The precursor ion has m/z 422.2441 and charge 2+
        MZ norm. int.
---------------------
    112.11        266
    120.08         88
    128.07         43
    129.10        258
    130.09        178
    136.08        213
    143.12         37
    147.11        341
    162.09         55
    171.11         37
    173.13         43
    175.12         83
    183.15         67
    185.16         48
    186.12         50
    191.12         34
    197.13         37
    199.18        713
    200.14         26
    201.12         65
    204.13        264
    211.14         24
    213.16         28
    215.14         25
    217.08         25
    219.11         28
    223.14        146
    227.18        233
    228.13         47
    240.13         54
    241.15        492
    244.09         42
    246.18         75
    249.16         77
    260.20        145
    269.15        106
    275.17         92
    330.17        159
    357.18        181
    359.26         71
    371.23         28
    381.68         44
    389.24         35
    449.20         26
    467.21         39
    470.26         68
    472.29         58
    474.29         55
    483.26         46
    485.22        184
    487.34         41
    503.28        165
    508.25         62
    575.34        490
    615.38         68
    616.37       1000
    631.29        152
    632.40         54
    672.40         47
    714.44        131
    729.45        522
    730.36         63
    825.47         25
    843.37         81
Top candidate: (+26)-ELTDLVK
Probability: 65%
Lower-ranked matches: something else [35%]
Measured neutral mass: 842.474 Da
Explained peaks: 241.15 a2+, 575.34 y5+, 147.11 y1+, 129.10 y1-H2O+, 485.22 b4+, 130.09 y1-NH3+, 330.17 int(LTD), 269.15 b2+, 246.18 y2+, 359.26 y3+, 474.29 y4+, 128.07 a1+, 467.21 b4-H2O+

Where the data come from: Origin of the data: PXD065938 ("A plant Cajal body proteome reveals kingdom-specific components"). Sample species: Nicotiana benthamiana. Proteins were proteolysed with trypsin. Multiply charged fragments may be listed at their singly charged m/z, since the data were charge-deconvoluted.